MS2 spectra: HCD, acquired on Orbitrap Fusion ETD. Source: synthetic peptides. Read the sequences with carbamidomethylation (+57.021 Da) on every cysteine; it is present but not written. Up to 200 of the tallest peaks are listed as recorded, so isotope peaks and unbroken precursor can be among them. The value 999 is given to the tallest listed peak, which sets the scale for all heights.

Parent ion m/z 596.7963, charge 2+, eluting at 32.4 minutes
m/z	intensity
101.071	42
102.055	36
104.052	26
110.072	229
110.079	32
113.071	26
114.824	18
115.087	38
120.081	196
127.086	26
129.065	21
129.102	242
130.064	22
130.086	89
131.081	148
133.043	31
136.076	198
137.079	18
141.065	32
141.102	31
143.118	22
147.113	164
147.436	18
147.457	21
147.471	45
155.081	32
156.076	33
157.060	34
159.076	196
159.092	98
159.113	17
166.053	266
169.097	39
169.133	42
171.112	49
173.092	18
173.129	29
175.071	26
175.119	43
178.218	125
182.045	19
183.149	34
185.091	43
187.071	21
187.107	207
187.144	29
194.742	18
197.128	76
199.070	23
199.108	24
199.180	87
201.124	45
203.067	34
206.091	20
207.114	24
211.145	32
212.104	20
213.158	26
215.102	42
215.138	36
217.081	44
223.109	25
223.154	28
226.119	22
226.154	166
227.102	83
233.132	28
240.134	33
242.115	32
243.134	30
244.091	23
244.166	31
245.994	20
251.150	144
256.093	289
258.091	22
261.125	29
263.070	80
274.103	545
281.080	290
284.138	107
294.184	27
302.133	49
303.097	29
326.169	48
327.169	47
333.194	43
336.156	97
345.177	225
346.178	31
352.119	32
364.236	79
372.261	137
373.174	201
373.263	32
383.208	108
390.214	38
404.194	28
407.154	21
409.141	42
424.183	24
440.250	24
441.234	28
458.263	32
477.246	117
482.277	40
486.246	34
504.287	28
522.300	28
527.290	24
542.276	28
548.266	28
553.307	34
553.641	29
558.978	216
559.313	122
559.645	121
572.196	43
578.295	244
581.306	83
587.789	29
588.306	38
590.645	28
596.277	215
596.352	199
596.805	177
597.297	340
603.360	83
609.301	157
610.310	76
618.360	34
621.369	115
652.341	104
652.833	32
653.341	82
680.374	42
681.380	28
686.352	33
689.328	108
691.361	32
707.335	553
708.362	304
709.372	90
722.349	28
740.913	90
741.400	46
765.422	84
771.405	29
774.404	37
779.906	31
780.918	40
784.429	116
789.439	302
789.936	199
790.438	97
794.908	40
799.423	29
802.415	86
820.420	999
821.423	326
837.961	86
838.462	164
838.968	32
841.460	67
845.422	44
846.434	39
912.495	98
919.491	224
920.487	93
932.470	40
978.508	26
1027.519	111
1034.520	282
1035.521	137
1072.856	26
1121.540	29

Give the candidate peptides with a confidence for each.
ASDVLETSGWK (99%)

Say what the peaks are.
102.055 -> imm E, 129.102 -> y(1)-H2O, 130.086 -> y(1)-NH3, 131.081 -> a(2), 141.065 -> b(2)-H2O, 147.113 -> y(1), 159.076 -> b(2), 159.092 -> imm W, 175.071 -> int(SD-CO), 187.107 -> int(DV-CO), 203.067 -> int(SD), 213.158 -> int(VL), 215.102 -> int(DV), 215.138 -> int(LE-CO), 243.134 -> int(LE), 256.093 -> b(3)-H2O, 274.103 -> b(3), 302.133 -> int(SDV), 333.194 -> y(2), 345.177 -> a(4), 346.178 -> a(4) M+1, 373.174 -> b(4), 390.214 -> y(3), 477.246 -> y(4), 578.295 -> y(5), 587.789 -> parent-H2O++, 596.805 -> parent++, 689.328 -> y(6)-H2O, 707.335 -> y(6), 802.415 -> y(7)-H2O, 820.420 -> y(7), 821.423 -> y(7) M+1, 919.491 -> y(8), 920.487 -> y(8) M+1, 1034.520 -> y(9), 1035.521 -> y(9) M+1, 1121.540 -> y(10)